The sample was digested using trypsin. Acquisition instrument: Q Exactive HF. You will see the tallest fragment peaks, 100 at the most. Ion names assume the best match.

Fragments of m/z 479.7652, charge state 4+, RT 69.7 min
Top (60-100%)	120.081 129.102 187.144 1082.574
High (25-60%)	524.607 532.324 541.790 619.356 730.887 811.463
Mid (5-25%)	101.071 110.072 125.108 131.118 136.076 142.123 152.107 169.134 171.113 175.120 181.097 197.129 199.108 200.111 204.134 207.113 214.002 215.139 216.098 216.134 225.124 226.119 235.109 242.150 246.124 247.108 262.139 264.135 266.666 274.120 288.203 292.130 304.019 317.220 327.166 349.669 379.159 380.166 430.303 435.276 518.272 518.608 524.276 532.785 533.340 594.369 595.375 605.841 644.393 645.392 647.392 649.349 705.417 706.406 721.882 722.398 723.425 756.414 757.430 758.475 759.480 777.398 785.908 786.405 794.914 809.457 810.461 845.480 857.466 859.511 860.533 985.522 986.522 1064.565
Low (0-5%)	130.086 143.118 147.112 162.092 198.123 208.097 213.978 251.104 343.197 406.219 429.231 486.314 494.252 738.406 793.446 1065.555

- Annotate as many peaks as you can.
  y1 +R 175.120, y2 +L 288.203, y3 +F 435.276, y4 +P 532.324, y4++ 266.666, y6 +HS 756.414, y7 +T 857.466, y7++ 429.231, y8 +Q 985.522, y9 +P 1082.574, y9++ 541.790, y10++ +K 605.841, y12++ +YS 730.887, y13++ +Q 794.914, b2 +LT 215.139, b11++ 649.349, y6-H2O 738.406, y9-H2O 1064.565, y9-NH3 1065.555, y9-H2O++ 532.785, y12-H2O++ 721.882, y13-H2O++ 785.908, y13-NH3++ 786.405, b2-H2O 197.129, a2 187.144, int(PQ-CO) 198.123, int(SK) 216.134, int(PQ) 226.119, int(LQ) 242.150, int(YS) 251.104, int(QY-CO) 264.135, int(QY) 292.130, int(PQT) 327.166, int(TLQ) 343.197, int(QYS) 379.159, Q immonium 101.071, H immonium 110.072, F immonium 120.081, Y immonium 136.076, y8 13C 986.522

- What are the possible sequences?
  LTLQYSKPQTHSPFLR
Conf.: 99%

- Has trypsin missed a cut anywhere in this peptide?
  Zero missed sites.